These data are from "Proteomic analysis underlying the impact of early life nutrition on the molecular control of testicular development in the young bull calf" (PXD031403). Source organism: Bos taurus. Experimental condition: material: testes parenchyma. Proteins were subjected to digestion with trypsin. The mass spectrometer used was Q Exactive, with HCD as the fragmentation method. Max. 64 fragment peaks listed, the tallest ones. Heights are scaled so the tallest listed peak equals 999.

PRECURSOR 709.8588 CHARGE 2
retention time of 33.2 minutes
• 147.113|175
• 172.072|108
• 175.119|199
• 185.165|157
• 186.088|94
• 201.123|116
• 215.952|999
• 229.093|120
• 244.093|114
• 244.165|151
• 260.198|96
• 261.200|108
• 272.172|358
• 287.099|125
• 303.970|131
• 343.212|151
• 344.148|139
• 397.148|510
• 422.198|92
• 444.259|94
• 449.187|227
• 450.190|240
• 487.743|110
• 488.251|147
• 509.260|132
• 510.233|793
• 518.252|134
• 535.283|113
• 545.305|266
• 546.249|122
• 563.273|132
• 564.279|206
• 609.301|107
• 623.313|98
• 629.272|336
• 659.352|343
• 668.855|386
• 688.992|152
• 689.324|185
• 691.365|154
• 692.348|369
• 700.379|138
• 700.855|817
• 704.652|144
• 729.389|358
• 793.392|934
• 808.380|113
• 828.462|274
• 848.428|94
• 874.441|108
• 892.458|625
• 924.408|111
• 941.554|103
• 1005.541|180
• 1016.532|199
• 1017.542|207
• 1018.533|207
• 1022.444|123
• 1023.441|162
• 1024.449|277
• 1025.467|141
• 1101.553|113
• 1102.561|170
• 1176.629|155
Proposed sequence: QGGGNLVTM[Oxidation]TTAPR
Conf.: 0.99
Competing matches: none
Modified residues: oxidation on M9
Molecular formula: C57H99N19O21S
Theoretical neutral mass: 1417.6984 Da
Precursor error: +3.3 ppm
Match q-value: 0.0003
Protein: Amine oxidase [copper-containing] 3 (AOC3, Q9TTK6)
Residues: 203-216
Taxon: Bos taurus
Observed mass: 1417.703 Da
Order not shown by the fragments: Q1-G2, G3-N5
Fragment assignments: 175.119 [y1]; 272.172 [y2]; 343.212 [y3]; 444.259 [y4]; 545.305 [y5]; 692.348 [y6]; 793.392 [y7]; 892.458 [y8]; 1005.541 [y9]; 186.088 [b2]; 729.389 [y7-CH4SO]; 828.462 [y8-CH4SO]; 874.441 [y8-H2O]; 1102.561 [y10-NH3]; 397.148 [b5-NH3]; 510.233 [b6-NH3]; 609.301 [b7-NH3]; 700.855 [precursor-H2O++]; 172.072 [GN internal]; 201.123 [VT internal]; 229.093 [GGN internal]